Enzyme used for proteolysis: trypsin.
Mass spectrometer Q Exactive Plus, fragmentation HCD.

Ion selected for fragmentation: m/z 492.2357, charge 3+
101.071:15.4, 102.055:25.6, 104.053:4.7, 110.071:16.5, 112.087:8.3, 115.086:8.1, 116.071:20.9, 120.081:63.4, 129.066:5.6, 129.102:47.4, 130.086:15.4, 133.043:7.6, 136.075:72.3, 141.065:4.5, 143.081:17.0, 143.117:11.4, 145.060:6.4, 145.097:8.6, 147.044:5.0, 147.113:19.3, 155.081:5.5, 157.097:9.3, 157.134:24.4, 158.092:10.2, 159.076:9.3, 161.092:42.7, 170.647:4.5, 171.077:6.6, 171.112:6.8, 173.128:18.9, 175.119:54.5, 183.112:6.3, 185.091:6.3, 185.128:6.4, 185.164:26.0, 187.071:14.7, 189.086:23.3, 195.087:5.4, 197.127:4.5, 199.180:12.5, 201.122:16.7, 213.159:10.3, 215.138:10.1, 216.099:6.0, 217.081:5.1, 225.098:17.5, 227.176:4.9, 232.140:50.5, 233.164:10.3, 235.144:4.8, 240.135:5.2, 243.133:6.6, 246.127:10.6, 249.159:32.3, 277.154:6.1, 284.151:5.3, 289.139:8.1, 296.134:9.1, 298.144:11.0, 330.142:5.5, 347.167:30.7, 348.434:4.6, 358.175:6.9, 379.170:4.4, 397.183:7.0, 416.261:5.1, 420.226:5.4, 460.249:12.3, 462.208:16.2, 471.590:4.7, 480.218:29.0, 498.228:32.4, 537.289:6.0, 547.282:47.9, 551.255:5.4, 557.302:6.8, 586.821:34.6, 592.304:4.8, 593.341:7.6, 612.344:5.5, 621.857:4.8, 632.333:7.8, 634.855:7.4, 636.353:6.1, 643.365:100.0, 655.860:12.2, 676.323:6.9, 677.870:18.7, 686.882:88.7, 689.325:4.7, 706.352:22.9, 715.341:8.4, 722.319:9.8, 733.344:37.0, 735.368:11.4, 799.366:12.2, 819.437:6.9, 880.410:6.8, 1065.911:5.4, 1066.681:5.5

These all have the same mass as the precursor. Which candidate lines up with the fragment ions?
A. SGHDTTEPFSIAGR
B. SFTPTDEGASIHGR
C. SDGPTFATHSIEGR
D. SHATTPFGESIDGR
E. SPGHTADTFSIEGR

D. Matched b and y fragment ions: 4 for A, 2 for B, 2 for C, 14 for D and 6 for E.

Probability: 99%
Fragment matches: Imm-F = 120.081, y1+ = 175.119, y2+ = 232.140, y5+ = 547.282, y7+ = 733.344, b5+ = 498.228, y3+ = 347.167, b5-H2O+ = 480.218, Imm-E = 102.055, b2+ = 225.098, Imm-H = 110.071, y4+ = 460.249, b8+ = 799.366, b6++ = 298.144, y1-NH3+ = 158.092, b3+ = 296.134, y7-H2O+ = 715.341, Imm-R-NH3 = 112.087, b6-H2O++ = 289.139, b4+ = 397.183, y6+ = 676.323, y7-H2O++ = 358.175, y8+ = 880.410, y3-NH3+ = 330.142, b4-H2O+ = 379.170
Likely interfering peptide: YLNTASWK, 2+, precursor 491.75. Ions: y1+ = 147.113, b2+ = 277.154, y3+ = 420.226, y5+ = 592.304, y6+ = 706.352, y7+ = 819.437